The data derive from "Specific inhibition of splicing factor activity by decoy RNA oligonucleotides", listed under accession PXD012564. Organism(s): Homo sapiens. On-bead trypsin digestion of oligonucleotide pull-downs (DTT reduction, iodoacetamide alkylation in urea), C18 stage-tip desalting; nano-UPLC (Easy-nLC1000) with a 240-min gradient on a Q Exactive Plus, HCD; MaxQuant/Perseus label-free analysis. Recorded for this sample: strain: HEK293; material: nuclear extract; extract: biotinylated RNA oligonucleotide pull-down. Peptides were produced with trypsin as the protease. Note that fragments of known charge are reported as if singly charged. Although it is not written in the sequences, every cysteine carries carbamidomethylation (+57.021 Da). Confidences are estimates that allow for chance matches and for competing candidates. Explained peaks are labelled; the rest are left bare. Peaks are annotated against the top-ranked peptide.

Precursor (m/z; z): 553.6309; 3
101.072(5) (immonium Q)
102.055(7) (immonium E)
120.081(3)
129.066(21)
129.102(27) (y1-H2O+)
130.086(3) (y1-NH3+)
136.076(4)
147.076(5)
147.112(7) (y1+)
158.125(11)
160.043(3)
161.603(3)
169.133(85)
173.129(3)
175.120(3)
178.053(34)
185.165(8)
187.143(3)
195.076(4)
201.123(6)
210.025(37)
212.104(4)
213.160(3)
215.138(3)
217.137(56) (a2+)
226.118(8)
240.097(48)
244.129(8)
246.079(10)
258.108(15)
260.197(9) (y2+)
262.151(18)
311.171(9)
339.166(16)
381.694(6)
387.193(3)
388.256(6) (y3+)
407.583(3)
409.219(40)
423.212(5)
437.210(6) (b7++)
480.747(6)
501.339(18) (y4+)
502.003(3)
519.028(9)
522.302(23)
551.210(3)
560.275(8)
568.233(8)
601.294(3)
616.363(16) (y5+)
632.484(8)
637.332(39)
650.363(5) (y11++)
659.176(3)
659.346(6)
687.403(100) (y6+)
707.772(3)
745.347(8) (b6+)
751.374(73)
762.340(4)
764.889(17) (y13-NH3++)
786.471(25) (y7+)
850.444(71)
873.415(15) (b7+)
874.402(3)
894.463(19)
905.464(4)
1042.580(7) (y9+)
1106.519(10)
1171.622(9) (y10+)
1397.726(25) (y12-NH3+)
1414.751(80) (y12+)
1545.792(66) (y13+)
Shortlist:
- LMDKEQQVADLQLK (confident)
PTMs: none; Formula: C71H123N19O24S; Calculated monoisotopic mass: 1657.8709 Da; Error: -0.0 ppm; Share of listed intensity explained: 41%; Bond coverage: 13 of 13; Source protein: Early endosome antigen 1 (EEA1, Q15075); Position in protein: 448-461; Protein's organism: Homo sapiens